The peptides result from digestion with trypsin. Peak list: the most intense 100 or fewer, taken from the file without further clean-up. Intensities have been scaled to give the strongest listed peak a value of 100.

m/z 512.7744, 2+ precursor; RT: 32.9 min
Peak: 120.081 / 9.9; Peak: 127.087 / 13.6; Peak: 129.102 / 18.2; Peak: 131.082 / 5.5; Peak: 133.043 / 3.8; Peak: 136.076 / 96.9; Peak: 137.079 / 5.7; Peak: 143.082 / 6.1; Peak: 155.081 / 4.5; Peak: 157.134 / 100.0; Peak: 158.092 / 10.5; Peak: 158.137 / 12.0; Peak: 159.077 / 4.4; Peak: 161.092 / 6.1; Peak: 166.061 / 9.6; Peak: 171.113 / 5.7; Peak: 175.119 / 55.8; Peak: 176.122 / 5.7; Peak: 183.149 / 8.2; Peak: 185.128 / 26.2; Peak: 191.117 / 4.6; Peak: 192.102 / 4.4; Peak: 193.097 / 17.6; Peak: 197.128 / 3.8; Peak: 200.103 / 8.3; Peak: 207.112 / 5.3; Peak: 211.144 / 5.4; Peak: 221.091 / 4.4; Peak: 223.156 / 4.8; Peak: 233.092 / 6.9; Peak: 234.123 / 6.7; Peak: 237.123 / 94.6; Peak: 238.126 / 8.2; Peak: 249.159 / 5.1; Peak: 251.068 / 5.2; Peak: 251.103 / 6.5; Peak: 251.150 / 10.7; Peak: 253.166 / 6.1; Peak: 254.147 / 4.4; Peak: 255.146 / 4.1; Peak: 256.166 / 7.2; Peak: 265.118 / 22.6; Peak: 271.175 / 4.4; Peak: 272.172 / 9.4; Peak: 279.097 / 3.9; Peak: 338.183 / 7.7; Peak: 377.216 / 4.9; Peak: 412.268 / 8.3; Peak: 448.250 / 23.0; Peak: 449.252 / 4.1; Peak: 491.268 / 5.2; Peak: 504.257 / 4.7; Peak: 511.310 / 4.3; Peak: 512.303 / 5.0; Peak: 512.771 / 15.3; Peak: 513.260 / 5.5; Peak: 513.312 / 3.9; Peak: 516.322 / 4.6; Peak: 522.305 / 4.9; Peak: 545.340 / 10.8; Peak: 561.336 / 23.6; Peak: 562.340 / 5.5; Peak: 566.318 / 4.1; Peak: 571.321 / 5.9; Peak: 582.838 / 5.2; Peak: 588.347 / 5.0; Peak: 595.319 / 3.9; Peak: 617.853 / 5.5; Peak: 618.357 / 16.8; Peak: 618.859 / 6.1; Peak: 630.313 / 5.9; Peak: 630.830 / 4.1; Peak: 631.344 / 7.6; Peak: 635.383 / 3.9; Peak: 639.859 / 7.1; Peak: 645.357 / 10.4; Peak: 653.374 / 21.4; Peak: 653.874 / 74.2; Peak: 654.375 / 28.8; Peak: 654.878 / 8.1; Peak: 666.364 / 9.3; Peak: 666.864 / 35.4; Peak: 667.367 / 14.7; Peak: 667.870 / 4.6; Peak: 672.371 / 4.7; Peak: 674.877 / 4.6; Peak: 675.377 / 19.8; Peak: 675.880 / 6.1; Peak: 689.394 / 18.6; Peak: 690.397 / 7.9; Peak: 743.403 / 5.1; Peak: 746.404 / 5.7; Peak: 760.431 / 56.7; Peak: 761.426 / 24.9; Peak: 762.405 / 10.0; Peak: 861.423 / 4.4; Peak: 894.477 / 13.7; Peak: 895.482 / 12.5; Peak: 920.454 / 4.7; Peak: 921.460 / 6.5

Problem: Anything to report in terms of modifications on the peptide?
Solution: No reportable modification.

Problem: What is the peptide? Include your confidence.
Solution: TYAQLATTR [99%]

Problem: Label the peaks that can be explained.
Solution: immonium Y (136.076), immonium Y M+1 (137.079), y1-17 (158.092), y1 (175.119), y1 M+1 (176.122), a2 (237.123), a2 M+1 (238.126), b2 (265.118), y3 (377.216), y4 (448.250), y4 M+1 (449.252), precursor-17(2+) (504.257), precursor(2+) (512.771), y5 (561.336), y5 M+1 (562.340), y6-17 (672.371), y6 (689.394), y6 M+1 (690.397), y7-17 (743.403), y7 (760.431)

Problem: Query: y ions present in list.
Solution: y1, y3, y4, y5, y6 and y7.